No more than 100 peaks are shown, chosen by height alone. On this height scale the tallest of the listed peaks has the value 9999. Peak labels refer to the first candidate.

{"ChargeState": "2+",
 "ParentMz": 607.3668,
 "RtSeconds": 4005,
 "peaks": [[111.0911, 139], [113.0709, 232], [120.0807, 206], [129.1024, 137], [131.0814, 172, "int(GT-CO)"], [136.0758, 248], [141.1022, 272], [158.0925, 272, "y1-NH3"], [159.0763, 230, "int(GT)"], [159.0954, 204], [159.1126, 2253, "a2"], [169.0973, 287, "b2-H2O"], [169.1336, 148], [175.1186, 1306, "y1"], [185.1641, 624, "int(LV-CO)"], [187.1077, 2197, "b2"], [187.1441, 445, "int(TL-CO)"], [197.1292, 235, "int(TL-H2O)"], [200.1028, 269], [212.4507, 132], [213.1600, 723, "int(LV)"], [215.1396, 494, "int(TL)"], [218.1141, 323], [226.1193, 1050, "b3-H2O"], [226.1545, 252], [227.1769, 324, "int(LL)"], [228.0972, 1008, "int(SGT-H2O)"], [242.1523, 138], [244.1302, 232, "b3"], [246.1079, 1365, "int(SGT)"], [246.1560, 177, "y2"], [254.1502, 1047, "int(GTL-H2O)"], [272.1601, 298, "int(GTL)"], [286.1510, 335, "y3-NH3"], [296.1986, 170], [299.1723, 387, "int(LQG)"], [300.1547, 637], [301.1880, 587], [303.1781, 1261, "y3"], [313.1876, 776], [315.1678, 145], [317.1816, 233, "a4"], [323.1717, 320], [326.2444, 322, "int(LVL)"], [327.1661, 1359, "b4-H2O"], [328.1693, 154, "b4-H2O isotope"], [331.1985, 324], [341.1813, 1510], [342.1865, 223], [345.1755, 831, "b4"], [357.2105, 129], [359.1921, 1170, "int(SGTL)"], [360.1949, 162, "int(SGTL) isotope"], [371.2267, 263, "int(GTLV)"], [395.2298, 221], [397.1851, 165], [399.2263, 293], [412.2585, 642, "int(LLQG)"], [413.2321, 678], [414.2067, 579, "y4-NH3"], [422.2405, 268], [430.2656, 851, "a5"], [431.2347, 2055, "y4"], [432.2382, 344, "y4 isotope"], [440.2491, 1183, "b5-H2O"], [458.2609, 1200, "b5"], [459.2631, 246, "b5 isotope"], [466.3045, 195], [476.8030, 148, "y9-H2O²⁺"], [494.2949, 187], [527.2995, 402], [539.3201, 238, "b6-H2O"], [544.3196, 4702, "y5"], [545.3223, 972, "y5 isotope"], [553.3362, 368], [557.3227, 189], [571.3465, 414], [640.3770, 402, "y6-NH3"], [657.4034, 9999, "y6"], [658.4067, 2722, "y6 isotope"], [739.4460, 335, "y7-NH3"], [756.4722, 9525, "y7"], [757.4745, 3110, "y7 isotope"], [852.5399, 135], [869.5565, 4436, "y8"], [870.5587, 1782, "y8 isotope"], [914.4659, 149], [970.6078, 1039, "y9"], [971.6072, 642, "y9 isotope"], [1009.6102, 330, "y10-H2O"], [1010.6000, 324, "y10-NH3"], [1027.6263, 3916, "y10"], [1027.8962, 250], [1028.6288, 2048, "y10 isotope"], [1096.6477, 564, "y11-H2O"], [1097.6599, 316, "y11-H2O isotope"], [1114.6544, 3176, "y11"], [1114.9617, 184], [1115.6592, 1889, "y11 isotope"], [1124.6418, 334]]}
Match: VSGTLVLLQGAR
Confidence: high, 99%
Alternative assignments: none
Elemental formula: C53H96N16O16; Monoisotopic mass: 1212.7190 Da; Mass error: +0.0 ppm; Intensity explained: 87%; Source protein: Monocyte differentiation antigen CD14 (CD14, P08571); Protein positions: 361-372; Protein's organism: Homo sapiens; Neutral mass: 1212.719 Da; Termini: one end was not made by the enzyme

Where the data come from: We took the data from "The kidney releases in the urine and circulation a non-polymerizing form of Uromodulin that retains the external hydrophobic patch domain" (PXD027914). Biological source: Homo sapiens. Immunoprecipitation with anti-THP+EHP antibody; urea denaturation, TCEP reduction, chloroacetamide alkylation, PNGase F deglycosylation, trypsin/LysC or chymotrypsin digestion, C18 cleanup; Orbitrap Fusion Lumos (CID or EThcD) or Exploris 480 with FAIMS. Sample conditions: material: urine; method: Orbitrap Exploris 480, FAIMS 3 compensation voltages, 180 min gradient. Cleavage enzyme: trypsin. The experiment used HCD for fragmentation.